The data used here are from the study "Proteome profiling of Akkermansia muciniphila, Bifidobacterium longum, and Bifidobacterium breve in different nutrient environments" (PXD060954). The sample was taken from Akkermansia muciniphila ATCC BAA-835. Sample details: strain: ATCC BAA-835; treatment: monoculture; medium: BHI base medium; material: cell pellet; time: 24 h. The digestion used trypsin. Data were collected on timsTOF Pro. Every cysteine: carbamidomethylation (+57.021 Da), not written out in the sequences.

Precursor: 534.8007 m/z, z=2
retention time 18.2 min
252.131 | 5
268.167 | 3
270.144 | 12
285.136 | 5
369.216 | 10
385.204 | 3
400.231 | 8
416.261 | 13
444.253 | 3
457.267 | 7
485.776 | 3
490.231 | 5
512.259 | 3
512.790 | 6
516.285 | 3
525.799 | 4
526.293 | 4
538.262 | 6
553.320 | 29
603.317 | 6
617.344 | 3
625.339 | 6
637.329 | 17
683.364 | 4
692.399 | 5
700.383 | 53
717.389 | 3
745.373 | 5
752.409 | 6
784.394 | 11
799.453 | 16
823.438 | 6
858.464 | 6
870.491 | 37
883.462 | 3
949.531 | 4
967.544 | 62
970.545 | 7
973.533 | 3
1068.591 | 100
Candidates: {"TPAVFHVAAR": "99%"}
Modifications: none | Elemental formula: C49H77N15O12 | Precursor mass error: -0.7 ppm | Matched intensity: 77% | Bond coverage: 8 of 9 | Protein's organism: Akkermansia muciniphila | Termini: one end was not made by the enzyme | Order not fixed by the main ion series: A9-R10
Ion assignments:
* 1068.591 = prec
* 967.544 = y9
* 700.383 = y6
* 870.491 = y8
* 553.320 = y5
* 799.453 = y7
* 416.261 = y4
* 270.144 = b3
* 369.216 = b4
* 400.231 = y7^2+
* 823.438 = b8
* 752.409 = b7
* 285.136 = FH internal
* 252.131 = b3-H2O
* 526.293 = prec-NH3^2+
* 525.799 = prec-H2O^2+
* 683.364 = y6-NH3
* 516.285 = b5
* 268.167 = PAV internal